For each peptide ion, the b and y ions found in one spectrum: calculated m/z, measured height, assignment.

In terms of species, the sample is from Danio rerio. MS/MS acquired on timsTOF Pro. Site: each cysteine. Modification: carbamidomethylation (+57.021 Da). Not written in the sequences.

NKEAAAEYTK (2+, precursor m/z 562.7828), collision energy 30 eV
1010.5153 / 17.4 = y9
978.4527 / 9.1 = b9
882.4203 / 97.0 = y8
877.4050 / 28.8 = b8
753.3777 / 100.0 = y7
714.3417 / 52.3 = b7
682.3406 / 28.0 = y6
611.3035 / 37.1 = y5
585.2991 / 25.8 = b6
540.2664 / 29.5 = y4
514.2620 / 15.9 = b5
411.2238 / 72.0 = y3
372.1878 / 71.2 = b3
248.1605 / 9.9 = y2
243.1452 / 42.4 = b2

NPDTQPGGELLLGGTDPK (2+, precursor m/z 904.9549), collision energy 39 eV
1565.7441 / 20.4 = b16
1482.7799 / 9.7 = y15
1349.6696 / 37.6 = b14
1292.6481 / 9.7 = b13
1253.6736 / 24.7 = y13
1235.6266 / 9.7 = b12
1156.6208 / 10.8 = y12
1122.5426 / 21.5 = b11
1099.5994 / 9.7 = y11
1042.5779 / 26.9 = y10
1009.4585 / 9.7 = b10
913.5353 / 36.5 = y9
896.3745 / 14.0 = b9
800.4512 / 18.3 = y8
767.3318 / 9.7 = b8
710.3104 / 39.8 = b7
687.3672 / 29.0 = y7
653.2889 / 100.0 = b6
574.2831 / 70.9 = y6
556.2361 / 25.8 = b5
517.2617 / 41.9 = y5
428.1776 / 88.2 = b4
359.1925 / 22.6 = y3
327.1299 / 46.2 = b3
244.1656 / 41.9 = y2
212.1030 / 50.5 = b2

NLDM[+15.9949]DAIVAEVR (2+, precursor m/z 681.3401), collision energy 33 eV
1134.5459 / 28.8 = y10
1019.5190 / 20.8 = y9
872.4836 / 32.0 = y8
789.3447 / 7.2 = b7
757.4567 / 23.2 = y7
686.4196 / 100.0 = y6
676.2607 / 7.2 = b6
605.2236 / 41.6 = b5
573.3355 / 99.2 = y5
490.1966 / 7.2 = b4
474.2671 / 44.0 = y4
403.2299 / 18.4 = y3
343.1612 / 45.6 = b3
274.1874 / 51.2 = y2
228.1343 / 50.4 = b2

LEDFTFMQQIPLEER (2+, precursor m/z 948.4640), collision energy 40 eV
1253.5870 / 16.1 = b10
1140.5031 / 19.4 = b9
884.4836 / 14.5 = y7
756.4250 / 53.2 = y6
753.3454 / 33.9 = b6
643.3409 / 100.0 = y5
606.2770 / 56.4 = b5
546.2882 / 58.1 = y4
505.2293 / 75.8 = b4
433.2041 / 14.5 = y3
304.1616 / 17.7 = y2

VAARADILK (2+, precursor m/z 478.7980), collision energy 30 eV
857.5203 / 4.1 = y8
810.4832 / 5.3 = b8
786.4832 / 3.0 = y7
715.4461 / 2.8 = y6
697.3992 / 21.4 = b7
584.3151 / 100.0 = b6
559.3450 / 3.0 = y5
488.3079 / 2.5 = y4
469.2881 / 7.9 = b5
398.2510 / 11.8 = b4
373.2809 / 10.5 = y3
260.1969 / 6.9 = y2

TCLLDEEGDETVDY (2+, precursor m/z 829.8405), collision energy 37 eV
1263.5045 / 9.6 = b11
1162.4569 / 12.8 = b10
1056.4004 / 22.3 = y9
1033.4143 / 22.3 = b9
927.3578 / 19.2 = y8
918.3873 / 9.6 = b8
861.3658 / 41.5 = b7
798.3152 / 10.6 = y7
741.2938 / 23.4 = y6
732.3232 / 22.3 = b6
626.2668 / 41.5 = y5
603.2807 / 58.5 = b5
497.2242 / 29.8 = y4
488.2537 / 57.5 = b4
396.1765 / 11.7 = y3
375.1697 / 100.0 = b3
297.1081 / 92.5 = y2
262.0856 / 69.1 = b2

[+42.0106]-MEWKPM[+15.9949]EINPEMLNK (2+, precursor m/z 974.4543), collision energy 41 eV
1331.6334 / 100.0 = y11
990.4059 / 32.3 = b7
958.5026 / 14.5 = y8
861.3633 / 14.5 = b6
845.4186 / 69.3 = y7
731.3756 / 80.7 = y6
714.3279 / 59.7 = b5
634.3229 / 19.4 = y5
505.2803 / 16.1 = y4
489.1802 / 32.3 = b3
374.2398 / 79.1 = y3
303.1009 / 40.3 = b2
261.1557 / 35.5 = y2

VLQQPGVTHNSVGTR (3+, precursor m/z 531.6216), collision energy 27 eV
1161.6011 / 2.5 = b11
1124.5807 / 29.1 = y11
1027.5280 / 2.8 = y10
970.5065 / 7.3 = y9
871.4380 / 13.1 = y8
823.4672 / 9.2 = b8
770.3904 / 23.5 = y7
747.3946 / 7.5 = y14(2+)
690.8525 / 18.7 = y13(2+)
633.3315 / 40.8 = y6
626.8233 / 18.2 = y12(2+)
623.3511 / 6.4 = b6
562.7940 / 100.0 = y11(2+)
519.2885 / 48.9 = y5
514.2676 / 37.2 = y10(2+)
485.7569 / 18.7 = y9(2+)
480.7667 / 8.1 = b9(2+)
469.2769 / 19.0 = b4
436.2227 / 28.8 = y8(2+)
432.2565 / 10.3 = y4
385.6988 / 41.3 = y7(2+)
341.2183 / 38.3 = b3
333.1881 / 13.4 = y3
276.1666 / 9.5 = y2
213.1598 / 13.1 = b2

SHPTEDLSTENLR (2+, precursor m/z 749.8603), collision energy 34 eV
1274.6223 / 44.3 = y11
1177.5696 / 37.1 = y10
1097.4746 / 12.9 = b10
1076.5219 / 34.3 = y9
947.4792 / 14.3 = y8
867.3843 / 77.1 = b8
832.4523 / 34.3 = y7
780.3522 / 14.3 = b7
719.3682 / 91.4 = y6
667.2682 / 35.7 = b6
632.3362 / 62.8 = y5
552.2413 / 12.9 = b5
531.2885 / 31.4 = y4
423.1987 / 64.3 = b4
402.2459 / 84.3 = y3
322.1510 / 72.9 = b3
288.2030 / 41.4 = y2
225.0982 / 100.0 = b2

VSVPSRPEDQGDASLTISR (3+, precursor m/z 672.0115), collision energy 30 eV
1095.5430 / 13.4 = b10
1047.5430 / 39.0 = y10
957.9794 / 31.7 = y18(2+)
919.4843 / 25.6 = y9
914.4634 / 36.6 = y17(2+)
864.9292 / 52.4 = y16(2+)
862.4629 / 74.4 = y8
852.4574 / 28.1 = b8
816.4028 / 68.3 = y15(2+)
769.8759 / 45.1 = b15(2+)
747.4359 / 32.9 = y7
713.3339 / 61.0 = b14(2+)
694.8362 / 54.9 = y13(2+)
676.3988 / 39.0 = y6
669.8179 / 67.1 = b13(2+)
634.2993 / 50.0 = b12(2+)
626.3621 / 30.5 = b6
589.3668 / 11.0 = y5
476.2827 / 100.0 = y4
460.2458 / 64.6 = y9(2+)
375.2350 / 54.9 = y3
295.1870 / 47.6 = y5(2+)
286.1761 / 13.4 = b3
262.1510 / 74.4 = y2

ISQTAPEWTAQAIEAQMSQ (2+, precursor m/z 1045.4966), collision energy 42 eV
1597.7856 / 15.0 = b15
1589.7264 / 6.1 = y14
1397.7059 / 6.1 = b13
1363.6311 / 19.4 = y12
1284.6219 / 8.3 = b12
1213.5848 / 15.0 = b11
1177.5518 / 22.8 = y11
1085.5262 / 5.0 = b10
1076.5040 / 13.3 = y10
1014.4891 / 6.1 = b9
1005.4670 / 5.6 = y9
913.4414 / 39.5 = b8
877.4084 / 21.1 = y8
806.3713 / 19.4 = y7
727.3621 / 23.3 = b7
693.2872 / 67.2 = y6
598.3195 / 23.9 = b6
564.2446 / 27.2 = y5
501.2668 / 100.0 = b5
493.2075 / 34.4 = y4
430.2296 / 27.8 = b4
365.1489 / 15.0 = y3
329.1819 / 20.6 = b3
234.1084 / 42.8 = y2

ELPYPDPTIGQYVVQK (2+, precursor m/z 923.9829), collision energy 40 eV
1344.7158 / 18.3 = y12
1247.6631 / 14.1 = y11
1132.6361 / 15.5 = y10
1035.5834 / 35.2 = y9
934.5356 / 15.5 = y8
821.4516 / 15.5 = y7
764.4301 / 26.8 = y6
636.3715 / 26.8 = y5
503.2500 / 32.4 = b4
473.3082 / 54.9 = y4
374.2398 / 87.3 = y3
340.1867 / 100.0 = b3
243.1339 / 63.4 = b2

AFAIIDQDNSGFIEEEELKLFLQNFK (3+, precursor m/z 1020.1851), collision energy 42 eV
1328.6606 / 15.3 = y22(2+)
1272.1187 / 23.6 = y21(2+)
1214.6052 / 19.4 = y20(2+)
1150.6982 / 6.2 = y9
1150.5759 / 15.3 = y19(2+)
1093.0624 / 81.9 = y18(2+)
1037.6143 / 25.7 = y8
1036.0410 / 27.8 = y17(2+)
992.5250 / 15.3 = y16(2+)
964.0142 / 20.1 = y15(2+)
890.4800 / 9.0 = y14(2+)
874.4305 / 26.4 = b8
833.9380 / 97.2 = y13(2+)
796.4352 / 12.5 = y6
759.4036 / 17.4 = b7
649.3668 / 15.3 = y5
631.3450 / 16.7 = b6
536.2827 / 21.5 = y4
516.3181 / 59.0 = b5
408.2242 / 6.2 = y3
403.2340 / 62.5 = b4
294.1812 / 13.2 = y2
290.1499 / 100.0 = b3
219.1128 / 9.0 = b2

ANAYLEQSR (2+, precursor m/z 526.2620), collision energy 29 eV
980.4796 / 8.8 = y8
877.4050 / 2.2 = b8
866.4366 / 75.4 = y7
795.3995 / 100.0 = y6
790.3730 / 1.8 = b7
662.3144 / 3.0 = b6
632.3362 / 13.5 = y5
533.2719 / 0.9 = b5
519.2521 / 9.8 = y4
420.1878 / 3.8 = b4
390.2096 / 31.5 = y3
262.1510 / 3.0 = y2
257.1244 / 3.4 = b3
186.0873 / 5.0 = b2